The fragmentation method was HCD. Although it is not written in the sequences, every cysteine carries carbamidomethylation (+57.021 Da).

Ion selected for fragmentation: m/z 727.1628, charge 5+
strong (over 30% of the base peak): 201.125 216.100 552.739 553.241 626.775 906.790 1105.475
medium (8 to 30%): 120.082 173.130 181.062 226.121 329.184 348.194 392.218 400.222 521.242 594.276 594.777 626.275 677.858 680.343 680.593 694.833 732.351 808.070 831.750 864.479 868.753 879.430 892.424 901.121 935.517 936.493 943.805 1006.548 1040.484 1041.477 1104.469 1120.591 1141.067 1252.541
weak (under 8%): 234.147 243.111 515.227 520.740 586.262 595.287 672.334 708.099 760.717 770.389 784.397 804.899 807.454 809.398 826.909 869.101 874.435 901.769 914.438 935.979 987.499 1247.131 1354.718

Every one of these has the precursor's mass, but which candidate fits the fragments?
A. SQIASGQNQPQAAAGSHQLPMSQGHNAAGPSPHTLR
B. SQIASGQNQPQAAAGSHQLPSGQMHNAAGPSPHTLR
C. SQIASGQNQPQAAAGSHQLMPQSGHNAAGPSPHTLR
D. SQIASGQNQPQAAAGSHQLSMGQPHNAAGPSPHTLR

Chosen: D (SQIASGQNQPQAAAGSHQLSMGQPHNAAGPSPHTLR). Compare the matched b and y ions: 20 for A, 21 for B, 20 for C and 23 for D.

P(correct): 99%
Peaks accounted for: {"y27+++": 906.790, "b2": 216.100, "b3": 329.184, "y25+++": 831.750, "y13++": 677.858, "y8": 864.479, "y24+++": 808.070, "y9": 935.517, "y11": 1120.591, "b4": 400.222, "int(AGP)": 226.121, "y17++": 879.430, "y10": 1006.548, "y23+++": 784.397, "y22+++": 760.717, "y25++": 1247.131, "y18++": 935.979, "b9": 914.438, "y15++": 770.389, "y26+++": 874.435, "y29+++": 987.499, "y16-H2O++": 826.909, "y13": 1354.718, "y7": 807.454, "b7": 672.334}
Apparently also in the isolation window: SIFPEM[Oxidation]HSDSASK, 2+, precursor 726.33. Ions: b2 201.125, y2 234.147, b3 348.194, y4 392.218, y6 594.276, y10 1104.469